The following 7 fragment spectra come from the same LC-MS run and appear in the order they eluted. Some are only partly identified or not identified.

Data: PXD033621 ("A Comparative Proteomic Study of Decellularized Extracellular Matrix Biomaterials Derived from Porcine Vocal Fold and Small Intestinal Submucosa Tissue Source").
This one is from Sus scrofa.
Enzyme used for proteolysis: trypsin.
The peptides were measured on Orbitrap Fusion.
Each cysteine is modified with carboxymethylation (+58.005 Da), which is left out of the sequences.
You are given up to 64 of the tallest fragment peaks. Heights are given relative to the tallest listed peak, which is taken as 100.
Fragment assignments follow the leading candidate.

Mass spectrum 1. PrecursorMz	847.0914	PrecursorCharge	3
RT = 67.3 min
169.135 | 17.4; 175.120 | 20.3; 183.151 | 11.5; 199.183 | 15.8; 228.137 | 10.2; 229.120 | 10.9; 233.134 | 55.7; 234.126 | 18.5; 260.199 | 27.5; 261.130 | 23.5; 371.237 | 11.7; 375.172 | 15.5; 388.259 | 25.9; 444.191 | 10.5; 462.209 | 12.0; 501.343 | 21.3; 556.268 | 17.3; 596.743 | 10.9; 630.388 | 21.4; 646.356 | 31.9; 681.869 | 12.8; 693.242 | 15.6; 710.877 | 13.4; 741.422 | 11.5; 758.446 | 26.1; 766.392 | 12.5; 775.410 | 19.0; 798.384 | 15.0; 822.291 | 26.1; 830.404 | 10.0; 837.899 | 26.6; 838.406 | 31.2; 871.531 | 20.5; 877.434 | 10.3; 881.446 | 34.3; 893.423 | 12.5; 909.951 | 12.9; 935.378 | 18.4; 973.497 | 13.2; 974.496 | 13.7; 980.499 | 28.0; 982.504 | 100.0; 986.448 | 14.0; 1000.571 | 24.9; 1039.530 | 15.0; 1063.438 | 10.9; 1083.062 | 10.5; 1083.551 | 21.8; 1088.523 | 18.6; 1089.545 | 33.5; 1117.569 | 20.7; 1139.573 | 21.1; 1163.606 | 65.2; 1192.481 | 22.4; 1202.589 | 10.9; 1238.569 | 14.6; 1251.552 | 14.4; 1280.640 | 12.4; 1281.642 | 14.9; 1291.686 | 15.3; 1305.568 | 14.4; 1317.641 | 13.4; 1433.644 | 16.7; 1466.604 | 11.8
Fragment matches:
  881.446 y8
  980.499 y9 +V
  1117.569 y10 +H
  1280.640 y11 +Y
  877.434 y15 2+
  982.504 y17 2+ +PI
  1139.573 y20 2+ +NSL
  261.130 b2 +M[Oxidation]I
  375.172 b3 +N
  462.209 b4 +S
  973.497 y17-H2O 2+
  444.191 b4-H2O
  233.134 a2
  556.268 int PIETD
  1281.642 y11 13C
Top hit: M[Oxidation]INSLPIETDKYHVGLAQYSDK picked at isotope +1 0.90
Modifications: oxidation on M1 | Order not fixed by the main ion series: M1-I2, P6-I7, E8-K11, G15-K22

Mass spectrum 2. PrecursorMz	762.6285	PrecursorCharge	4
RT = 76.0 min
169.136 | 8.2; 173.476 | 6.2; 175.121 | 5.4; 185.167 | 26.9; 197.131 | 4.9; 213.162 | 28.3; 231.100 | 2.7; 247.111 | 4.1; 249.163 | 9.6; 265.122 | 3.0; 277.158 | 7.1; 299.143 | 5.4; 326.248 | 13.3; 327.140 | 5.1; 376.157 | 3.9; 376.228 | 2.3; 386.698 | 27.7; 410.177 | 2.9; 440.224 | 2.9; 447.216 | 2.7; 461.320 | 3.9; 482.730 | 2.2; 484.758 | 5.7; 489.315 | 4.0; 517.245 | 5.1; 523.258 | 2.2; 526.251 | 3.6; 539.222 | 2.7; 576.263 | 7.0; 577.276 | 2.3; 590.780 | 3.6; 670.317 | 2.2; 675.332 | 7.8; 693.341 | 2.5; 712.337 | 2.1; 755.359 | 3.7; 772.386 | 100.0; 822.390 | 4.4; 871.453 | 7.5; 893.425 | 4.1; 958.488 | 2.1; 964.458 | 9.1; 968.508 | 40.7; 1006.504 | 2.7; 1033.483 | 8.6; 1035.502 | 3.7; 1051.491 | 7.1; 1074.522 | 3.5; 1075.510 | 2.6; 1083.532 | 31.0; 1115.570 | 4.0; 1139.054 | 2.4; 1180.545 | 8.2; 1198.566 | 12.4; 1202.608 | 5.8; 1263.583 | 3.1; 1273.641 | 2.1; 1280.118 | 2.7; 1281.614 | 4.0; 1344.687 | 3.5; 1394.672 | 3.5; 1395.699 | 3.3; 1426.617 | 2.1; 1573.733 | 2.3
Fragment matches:
  175.121 y1 +R
  576.263 y4 +M[Dioxidation]TH
  675.332 y5 +V
  772.386 y6 +P
  386.698 y6 2+
  871.453 y7 +V
  968.508 y8 +P
  484.758 y8 2+
  1115.570 y9 +F
  1202.608 y10 +S
  1273.641 y11 +A
  1344.687 y12 +A
  1006.504 y18 2+
  1083.532 y20 2+ +PG
  1198.566 y22 2+ +TE
  1280.118 y23 2+ +Y
  213.162 b2 +VI
  326.248 b3 +L
  489.315 b4 +Y
  958.488 b26 3+
  755.359 y6-NH3
  1074.522 y20-H2O 2+
  1139.054 y21-H2O 2+
  185.167 a2
  461.320 a4
  169.136 int PV-CO
  197.131 int PV
  231.100 int TE
  247.111 int YT-H2O
  249.163 int LY-CO
  265.122 int YT
  277.158 int LY
  299.143 int YY-CO
  327.140 int YY
  440.224 int LYY
Top hit: VILYYTEPGSQVSHEAASFPVPVM[Dioxidation]THR 0.85
Modifications: dioxidation on M24 | Order not fixed by the main ion series: V1-I2, T6-E7, P8-G9, S10-E15, M24-H26

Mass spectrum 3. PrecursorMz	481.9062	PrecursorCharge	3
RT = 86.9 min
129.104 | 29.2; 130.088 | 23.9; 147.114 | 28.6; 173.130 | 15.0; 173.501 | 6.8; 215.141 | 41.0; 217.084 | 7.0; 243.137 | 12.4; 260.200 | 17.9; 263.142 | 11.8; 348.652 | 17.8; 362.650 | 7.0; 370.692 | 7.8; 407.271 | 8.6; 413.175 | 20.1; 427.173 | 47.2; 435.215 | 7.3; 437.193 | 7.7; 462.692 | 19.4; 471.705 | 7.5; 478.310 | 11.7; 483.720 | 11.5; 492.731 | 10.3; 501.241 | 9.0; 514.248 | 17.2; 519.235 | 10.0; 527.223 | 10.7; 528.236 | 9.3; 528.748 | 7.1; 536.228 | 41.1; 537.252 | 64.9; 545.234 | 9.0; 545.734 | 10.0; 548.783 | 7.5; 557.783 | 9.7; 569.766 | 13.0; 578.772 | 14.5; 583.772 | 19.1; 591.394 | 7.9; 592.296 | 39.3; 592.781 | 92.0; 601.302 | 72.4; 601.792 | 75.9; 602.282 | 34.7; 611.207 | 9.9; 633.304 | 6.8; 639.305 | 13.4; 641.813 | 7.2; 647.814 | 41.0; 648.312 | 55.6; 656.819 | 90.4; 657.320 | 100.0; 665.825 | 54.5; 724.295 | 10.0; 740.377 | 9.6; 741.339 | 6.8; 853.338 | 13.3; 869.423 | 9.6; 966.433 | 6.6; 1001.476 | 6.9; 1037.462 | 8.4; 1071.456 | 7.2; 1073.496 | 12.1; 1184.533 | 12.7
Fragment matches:
  147.114 y1 +K
  260.200 y2 +L
  407.271 y3 +F
  478.310 y4 +A
  591.394 y5 +I
  1001.476 y8 +NE[Cation:Ca]E
  501.241 y8 2+
  557.783 y9 2+ +L
  601.302 y10 2+ +S
  665.825 y11 2+ +E
  243.137 b2 +IE
  724.295 b6
  853.338 b7 +E
  966.433 b8 +I
  1037.462 b9 +A
  1184.533 b10 +F
  129.104 y1-H2O
  130.088 y1-NH3
  869.423 y7-H2O
  435.215 y7-H2O 2+
  492.731 y8-NH3 2+
  548.783 y9-H2O 2+
  592.296 y10-H2O 2+
  592.781 y10-NH3 2+
  656.819 y11-H2O 2+
  215.141 a2
  217.084 int ES
  657.320 y11-H2O 2+ 13C
Top hit: IESLNEEIAFLK with a calcium ion in place of two protons (+37.947 Da); the site is not settled 0.45; IESLNEELAFLK, carrying a calcium ion in place of two protons (+37.947 Da) at an undetermined site 0.45
The sequence fits with Ile and with Leu.

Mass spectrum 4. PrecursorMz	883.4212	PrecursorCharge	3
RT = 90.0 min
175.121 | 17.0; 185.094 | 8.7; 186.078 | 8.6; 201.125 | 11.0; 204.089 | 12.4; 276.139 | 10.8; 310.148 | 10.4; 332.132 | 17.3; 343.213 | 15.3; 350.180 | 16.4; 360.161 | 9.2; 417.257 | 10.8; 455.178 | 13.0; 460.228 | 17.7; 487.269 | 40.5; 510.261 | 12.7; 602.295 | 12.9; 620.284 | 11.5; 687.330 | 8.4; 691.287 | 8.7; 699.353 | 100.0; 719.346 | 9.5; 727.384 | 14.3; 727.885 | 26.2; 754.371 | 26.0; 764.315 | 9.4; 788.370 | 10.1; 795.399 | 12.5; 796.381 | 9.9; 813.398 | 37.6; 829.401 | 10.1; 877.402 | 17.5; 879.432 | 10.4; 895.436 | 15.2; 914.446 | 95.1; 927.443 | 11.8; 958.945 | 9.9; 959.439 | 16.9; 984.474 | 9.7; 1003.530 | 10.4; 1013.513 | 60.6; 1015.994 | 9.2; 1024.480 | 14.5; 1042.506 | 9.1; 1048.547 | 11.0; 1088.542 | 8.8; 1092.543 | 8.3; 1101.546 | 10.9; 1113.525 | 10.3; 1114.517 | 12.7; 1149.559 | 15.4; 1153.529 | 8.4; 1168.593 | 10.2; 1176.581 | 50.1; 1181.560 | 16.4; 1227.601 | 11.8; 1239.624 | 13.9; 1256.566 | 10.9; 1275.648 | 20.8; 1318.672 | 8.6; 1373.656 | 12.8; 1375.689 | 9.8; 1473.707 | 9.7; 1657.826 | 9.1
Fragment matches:
  175.121 y1 +R
  343.213 y3 +PA
  487.269 y5 +GS
  602.295 y6 +D
  699.353 y7 +P
  350.180 y7 2+
  813.398 y8 +N
  914.446 y9 +T
  1013.513 y10 +V
  1176.581 y11 +Y
  1275.648 y12 +V
  754.371 b6
  1113.525 b9 +PFD
  1373.656 b11 +LM[Oxidation]
  687.330 b11 2+
  1153.529 b20 2+
  796.381 y8-NH3
  185.094 int SP
  201.125 int VT
  332.132 int PAM[Dioxidation]
  360.161 int PFD
  460.228 int KPAM[Dioxidation]
  620.284 int PFDLM[Oxidation]
  691.287 int PAM[Dioxidation]PFD
Top hit: FFKPAM[Dioxidation]PFDLM[Oxidation]VYVTNPDGSPAR 0.80

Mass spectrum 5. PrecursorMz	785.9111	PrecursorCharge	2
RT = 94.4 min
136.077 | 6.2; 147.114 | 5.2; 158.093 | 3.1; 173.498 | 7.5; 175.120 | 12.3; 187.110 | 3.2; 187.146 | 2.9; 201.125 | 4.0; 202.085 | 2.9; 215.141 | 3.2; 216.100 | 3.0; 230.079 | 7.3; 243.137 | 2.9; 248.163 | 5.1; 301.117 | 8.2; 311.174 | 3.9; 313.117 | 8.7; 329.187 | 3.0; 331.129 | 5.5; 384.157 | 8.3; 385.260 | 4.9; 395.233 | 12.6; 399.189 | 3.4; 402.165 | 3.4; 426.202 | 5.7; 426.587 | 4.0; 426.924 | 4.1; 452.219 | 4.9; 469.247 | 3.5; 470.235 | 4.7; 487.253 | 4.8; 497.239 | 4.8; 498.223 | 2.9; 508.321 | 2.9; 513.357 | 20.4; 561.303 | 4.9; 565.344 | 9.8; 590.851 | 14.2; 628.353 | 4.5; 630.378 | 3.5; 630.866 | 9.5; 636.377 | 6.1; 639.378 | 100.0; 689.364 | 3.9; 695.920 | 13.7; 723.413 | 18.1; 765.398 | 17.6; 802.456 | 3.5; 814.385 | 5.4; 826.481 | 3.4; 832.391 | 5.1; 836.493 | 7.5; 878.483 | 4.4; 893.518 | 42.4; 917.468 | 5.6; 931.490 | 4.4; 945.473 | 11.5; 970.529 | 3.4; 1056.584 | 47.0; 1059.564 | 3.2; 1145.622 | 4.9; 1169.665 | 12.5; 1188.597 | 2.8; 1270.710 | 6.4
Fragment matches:
  147.114 y1 +K
  248.163 y2 +T
  395.233 y3 +F
  508.321 y4 +I
  565.344 y5 +G
  636.377 y6 +A
  723.413 y7 +S
  836.493 y8 +L
  893.518 y9 +G
  1056.584 y10 +Y
  1169.665 y11 +L
  1270.710 y12 +T
  301.117 b3 +AN[Deamidated]N
  402.165 b4 +T
  384.157 b4-H2O
  497.239 b5-H2O
  498.223 b5-NH3
  216.100 int SAG
  311.174 int NTL-H2O
  313.117 int N[Deamidated]NT-H2O
  329.187 int NTL
  331.129 int N[Deamidated]NT
  136.077 imm. Y
Top hit: AN[Deamidated]NTLYGLSAGIFTK 0.70; ANN[Deamidated]TLYGLSAGIFTK 0.25
The peaks do not settle the modification site.

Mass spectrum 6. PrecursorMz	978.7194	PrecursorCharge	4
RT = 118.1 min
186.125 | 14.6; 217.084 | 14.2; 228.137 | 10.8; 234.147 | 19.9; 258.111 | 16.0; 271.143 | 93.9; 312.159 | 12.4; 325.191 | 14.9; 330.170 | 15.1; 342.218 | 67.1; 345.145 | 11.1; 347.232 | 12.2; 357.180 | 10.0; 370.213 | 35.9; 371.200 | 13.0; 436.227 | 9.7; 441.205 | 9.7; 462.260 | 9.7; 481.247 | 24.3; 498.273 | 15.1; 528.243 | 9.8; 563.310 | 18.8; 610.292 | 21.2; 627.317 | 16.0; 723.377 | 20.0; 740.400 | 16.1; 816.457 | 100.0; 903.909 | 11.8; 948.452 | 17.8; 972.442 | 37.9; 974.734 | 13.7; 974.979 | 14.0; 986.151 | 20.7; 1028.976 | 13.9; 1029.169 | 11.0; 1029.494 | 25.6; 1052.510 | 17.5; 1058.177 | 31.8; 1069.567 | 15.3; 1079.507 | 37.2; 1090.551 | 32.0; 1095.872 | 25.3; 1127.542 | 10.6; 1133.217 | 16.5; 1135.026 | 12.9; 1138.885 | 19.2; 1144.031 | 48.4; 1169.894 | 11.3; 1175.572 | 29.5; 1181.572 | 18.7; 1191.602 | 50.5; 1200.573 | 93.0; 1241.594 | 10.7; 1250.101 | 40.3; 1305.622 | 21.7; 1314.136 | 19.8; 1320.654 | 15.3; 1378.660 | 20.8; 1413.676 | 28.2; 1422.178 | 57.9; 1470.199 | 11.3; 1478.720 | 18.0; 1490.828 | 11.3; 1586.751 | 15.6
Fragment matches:
  234.147 y2 +SK
  347.232 y3 +I
  462.260 y4 +D
  563.310 y5 +T
  816.457 y8 +PGV
  1090.551 y10 +LC
  1191.602 y11 +T
  1320.654 y12 +E
  903.909 y16 2+
  972.442 y17 2+ +H
  1028.976 y18 2+ +L
  1079.507 y19 2+ +T
  1144.031 y20 2+ +E
  1200.573 y21 2+ +L
  1250.101 y22 2+ +V
  1314.136 y23 2+ +Q
  1378.660 y24 2+ +E
  1422.178 y25 2+ +S
  948.452 y25 3+
  1478.720 y26 2+ +L
  986.151 y26 3+
  1029.169 y27 3+ +E
  1586.751 y28 2+ +S
  1058.177 y28 3+
  1095.872 y29 3+ +L
  1138.885 y30 3+ +E
  1181.572 y31 3+ +Q
  271.143 b3 +VGN
  370.213 b4 +V
  498.273 b5 +Q
  627.317 b6 +E
  740.400 b7 +L
  1069.567 b10 +SEL
  1135.026 y20-H2O 2+
  1241.594 y22-NH3 2+
  1305.622 y23-NH3 2+
  1470.199 y26-NH3 2+
  481.247 b5-NH3
  610.292 b6-NH3
  723.377 b7-NH3
  342.218 a4
  217.084 int SE
  228.137 int VQ
  258.111 int QE
  312.159 int ELS-H2O
  330.170 int ELS
  345.145 int SEQ
  357.180 int VQE
Top hit: VGNVQELSELSEQVLETLHDAM[Dioxidation]HETLCPGVTDISK 0.85
Modifications: dioxidation on M22 | Order not fixed by the main ion series: V1-N3, D20-H23, L26-C27, P28-V30, S34-K35

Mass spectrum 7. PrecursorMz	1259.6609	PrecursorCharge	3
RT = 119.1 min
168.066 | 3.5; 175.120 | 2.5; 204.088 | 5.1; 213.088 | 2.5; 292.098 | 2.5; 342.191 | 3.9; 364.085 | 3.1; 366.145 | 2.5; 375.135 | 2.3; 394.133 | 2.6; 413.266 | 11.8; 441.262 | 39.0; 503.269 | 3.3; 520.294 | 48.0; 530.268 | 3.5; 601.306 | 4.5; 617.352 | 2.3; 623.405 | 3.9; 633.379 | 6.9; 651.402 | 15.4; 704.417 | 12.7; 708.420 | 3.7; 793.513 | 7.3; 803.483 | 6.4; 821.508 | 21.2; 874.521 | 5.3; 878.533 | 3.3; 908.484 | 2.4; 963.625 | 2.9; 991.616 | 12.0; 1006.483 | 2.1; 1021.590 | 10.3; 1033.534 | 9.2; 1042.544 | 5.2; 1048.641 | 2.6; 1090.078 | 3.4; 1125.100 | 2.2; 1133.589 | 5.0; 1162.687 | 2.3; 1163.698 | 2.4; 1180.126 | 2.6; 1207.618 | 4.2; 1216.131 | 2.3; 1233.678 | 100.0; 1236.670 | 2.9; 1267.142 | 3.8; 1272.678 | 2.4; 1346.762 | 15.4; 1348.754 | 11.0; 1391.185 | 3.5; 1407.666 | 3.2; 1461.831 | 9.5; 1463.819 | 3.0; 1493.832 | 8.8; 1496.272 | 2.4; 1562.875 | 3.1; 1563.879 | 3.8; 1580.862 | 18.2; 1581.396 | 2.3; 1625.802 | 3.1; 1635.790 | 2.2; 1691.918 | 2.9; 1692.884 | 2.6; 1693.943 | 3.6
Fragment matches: none made
Top hit: no confident match